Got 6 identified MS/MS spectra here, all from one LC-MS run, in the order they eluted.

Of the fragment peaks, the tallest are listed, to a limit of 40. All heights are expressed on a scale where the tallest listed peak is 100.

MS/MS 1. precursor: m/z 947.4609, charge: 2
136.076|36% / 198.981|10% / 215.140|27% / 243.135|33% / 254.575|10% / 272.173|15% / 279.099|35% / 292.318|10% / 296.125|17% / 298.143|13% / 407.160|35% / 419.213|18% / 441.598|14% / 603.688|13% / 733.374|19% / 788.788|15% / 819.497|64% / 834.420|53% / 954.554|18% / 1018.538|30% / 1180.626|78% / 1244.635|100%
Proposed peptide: EIYDQPEALTNTVM[+15.9949]PR selected as M+1
Reliability: very likely, 90%
Lower-ranked matches: none in contention
Theoretical neutral mass: 1891.8986 Da; Share of listed intensity explained: 62%; Cleavages seen: 7 of 15; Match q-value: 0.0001; Observed mass: 1892.907 Da (M+1 peak)
Interpreted peaks:
136.076,imm(Y)
215.140,a2
243.135,b2
272.173,y2
279.099,int(YD)
298.143,int(PEA)
407.160,int(YDQ)
419.213,y3
733.374,y6
834.420,y7
1018.538,y9
1244.635,y11

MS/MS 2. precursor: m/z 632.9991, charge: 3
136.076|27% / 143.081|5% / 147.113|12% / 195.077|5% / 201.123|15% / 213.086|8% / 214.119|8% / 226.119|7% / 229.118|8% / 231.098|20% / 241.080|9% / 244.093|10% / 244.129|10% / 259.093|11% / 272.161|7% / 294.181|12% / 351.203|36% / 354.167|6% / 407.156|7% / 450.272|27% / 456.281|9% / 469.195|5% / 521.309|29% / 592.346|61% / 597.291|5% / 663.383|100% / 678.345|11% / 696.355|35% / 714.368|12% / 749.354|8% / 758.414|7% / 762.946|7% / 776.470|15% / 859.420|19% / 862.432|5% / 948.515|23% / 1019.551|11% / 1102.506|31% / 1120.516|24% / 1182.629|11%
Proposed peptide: EELDKVYAGDIAAAVGFK selected as M+1
Reliability: near certain, 99%
Lower-ranked matches: none in contention
Theoretical neutral mass: 1894.9676 Da; Share of listed intensity explained: 89%; Cleavages seen: 12 of 17; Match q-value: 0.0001; Observed mass: 1895.975 Da (M+1 peak)
Interpreted peaks:
136.076,imm(Y)
143.081,int(AA)
147.113,y1
201.123,int(LD-CO)
214.119,int(AAA)
229.118,int(LD)
231.098,a2
241.080,b2-H2O
244.093,int(AGD)
244.129,int(DK)
259.093,b2
294.181,y2
351.203,y3
354.167,b3-H2O
407.156,int(YAGD)
450.272,y4
456.281,int(LDKV)
469.195,b4-H2O
521.309,y5
592.346,y6
597.291,b5-H2O
663.383,y7
696.355,b6-H2O
714.368,b6
776.470,y8
859.420,b7-H2O
948.515,y10
1019.551,y11
1102.506,b10-H2O
1120.516,b10

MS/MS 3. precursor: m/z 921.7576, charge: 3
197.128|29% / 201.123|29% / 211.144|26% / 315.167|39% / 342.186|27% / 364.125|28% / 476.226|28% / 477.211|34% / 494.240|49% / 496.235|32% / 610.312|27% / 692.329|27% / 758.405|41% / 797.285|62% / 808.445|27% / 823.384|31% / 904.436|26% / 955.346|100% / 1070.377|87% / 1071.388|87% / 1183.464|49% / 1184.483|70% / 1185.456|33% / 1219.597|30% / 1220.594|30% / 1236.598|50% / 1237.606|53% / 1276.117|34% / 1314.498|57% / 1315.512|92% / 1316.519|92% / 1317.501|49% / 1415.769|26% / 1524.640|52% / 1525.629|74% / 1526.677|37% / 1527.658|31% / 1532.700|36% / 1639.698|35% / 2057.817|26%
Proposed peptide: QHDIPTMVSLNPIMIDGTGMC[+57.0215]GGC[+57.0215]R selected as M+3
Reliability: very likely, 90%
Lower-ranked matches: none in contention
Theoretical neutral mass: 2759.2322 Da; Share of listed intensity explained: 65%; Cleavages seen: 9 of 24; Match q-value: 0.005; Observed mass: 2762.251 Da (M+3 peak)
Interpreted peaks:
201.123,int(SL)
211.144,int(IP)
315.167,int(SLN)
342.186,int(PIM)
364.125,b3-NH3
476.226,b4-H2O
477.211,b4-NH3
494.240,b4
496.235,b9-H2O 2+
692.329,b6
797.285,y7
823.384,b7
904.436,b8-H2O
955.346,y9
1070.377,y10
1071.388,y10 isotope
1183.464,y11
1236.598,b11
1237.606,b11 isotope
1314.498,y12
1315.512,y12 isotope
1316.519,y12 2nd isotope
1524.640,y14

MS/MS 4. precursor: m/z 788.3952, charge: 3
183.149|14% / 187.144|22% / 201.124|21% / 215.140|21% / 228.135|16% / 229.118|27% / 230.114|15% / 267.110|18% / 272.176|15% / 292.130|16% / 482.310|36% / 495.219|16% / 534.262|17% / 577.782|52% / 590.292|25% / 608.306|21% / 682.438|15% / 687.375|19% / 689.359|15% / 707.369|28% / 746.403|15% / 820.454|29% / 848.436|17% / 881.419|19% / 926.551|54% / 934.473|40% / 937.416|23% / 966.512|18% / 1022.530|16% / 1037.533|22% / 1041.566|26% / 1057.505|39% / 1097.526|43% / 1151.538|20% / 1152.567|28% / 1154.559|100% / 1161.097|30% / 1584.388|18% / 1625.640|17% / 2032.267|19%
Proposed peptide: EHDLLVISDEIYSELTYGHK selected as M+2
Reliability: very likely, 90%
Lower-ranked matches: none in contention
Theoretical neutral mass: 2360.1536 Da; Share of listed intensity explained: 26%; Cleavages seen: 9 of 19; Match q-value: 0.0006; Observed mass: 2362.164 Da (M+2 peak)
Interpreted peaks:
267.110,b2
495.219,b4
590.292,b5-H2O
608.306,b5
689.359,b6-H2O
707.369,b6
820.454,b7
934.473,y8
1022.530,b9
1097.526,y9
1151.538,b10

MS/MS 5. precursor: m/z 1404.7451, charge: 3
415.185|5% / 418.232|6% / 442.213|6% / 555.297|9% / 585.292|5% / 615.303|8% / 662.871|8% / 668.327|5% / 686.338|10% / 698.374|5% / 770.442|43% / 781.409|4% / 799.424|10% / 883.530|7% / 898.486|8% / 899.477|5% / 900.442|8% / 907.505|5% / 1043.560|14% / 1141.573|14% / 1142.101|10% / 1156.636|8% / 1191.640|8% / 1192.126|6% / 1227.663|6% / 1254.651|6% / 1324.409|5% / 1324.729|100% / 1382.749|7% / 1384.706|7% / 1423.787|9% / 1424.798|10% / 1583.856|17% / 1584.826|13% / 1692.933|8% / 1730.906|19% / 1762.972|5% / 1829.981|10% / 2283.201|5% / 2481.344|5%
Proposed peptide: TPSETVALVNELKPLVASETSDVVFC[+57.0215]VPAIC[+57.0215]IPAAIEAAK selected as M+2
Reliability: near certain, 98%
Lower-ranked matches: none in contention
Theoretical neutral mass: 4209.1953 Da; Share of listed intensity explained: 80%; Cleavages seen: 20 of 39; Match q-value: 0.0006; Observed mass: 4211.213 Da (M+2 peak)
Interpreted peaks:
415.185,b4
418.232,y4
442.213,int(PAIC[+57.0215])
555.297,int(PAIC[+57.0215]I)
585.292,int(PSETVA)
615.303,b6
662.871,y13 2+
668.327,b7-H2O
686.338,b7
770.442,y8
781.409,b8-H2O
799.424,b8
883.530,y9
898.486,b9
1043.560,y10
1141.573,b11
1156.636,y11
1227.663,y12
1254.651,b12
1324.729,y13
1382.749,b13
1423.787,y14
1424.798,y14 isotope
1583.856,y15
1730.906,y16
1762.972,b17
1829.981,y17

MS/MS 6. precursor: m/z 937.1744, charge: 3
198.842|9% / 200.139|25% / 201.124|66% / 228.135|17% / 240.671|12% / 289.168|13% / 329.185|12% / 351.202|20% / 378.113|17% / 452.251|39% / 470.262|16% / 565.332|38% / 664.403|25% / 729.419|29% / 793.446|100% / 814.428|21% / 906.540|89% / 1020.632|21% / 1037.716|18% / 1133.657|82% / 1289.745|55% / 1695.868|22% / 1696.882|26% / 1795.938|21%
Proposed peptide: SIVTTNLVDAVADGYGVNLIEVLTGFK selected as M+1
Reliability: very likely, 90%
Lower-ranked matches: none in contention
Theoretical neutral mass: 2807.4957 Da; Share of listed intensity explained: 66%; Cleavages seen: 9 of 26; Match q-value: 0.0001; Observed mass: 2808.501 Da (M+1 peak)
Interpreted peaks:
200.139,int(NL-CO)
201.124,b2
228.135,int(NL)
329.185,int(TNL)
351.202,y3
452.251,y4
470.262,int(NLIE)
565.332,y5
664.403,y6
729.419,b7
793.446,y7
1133.657,y10
1289.745,y12

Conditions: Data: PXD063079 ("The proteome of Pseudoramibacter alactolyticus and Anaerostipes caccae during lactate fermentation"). Species listed for the study: Anaerostipes caccae and Pseudoramibacter alactolyticus. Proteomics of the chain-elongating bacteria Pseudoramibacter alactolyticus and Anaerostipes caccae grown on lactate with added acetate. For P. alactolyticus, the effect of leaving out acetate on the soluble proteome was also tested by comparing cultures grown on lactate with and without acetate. The sample: material: cells; time: mid-exponential phase. Proteolytic enzyme: trypsin. Precursors were fragmented using HCD; instrument: Q Exactive.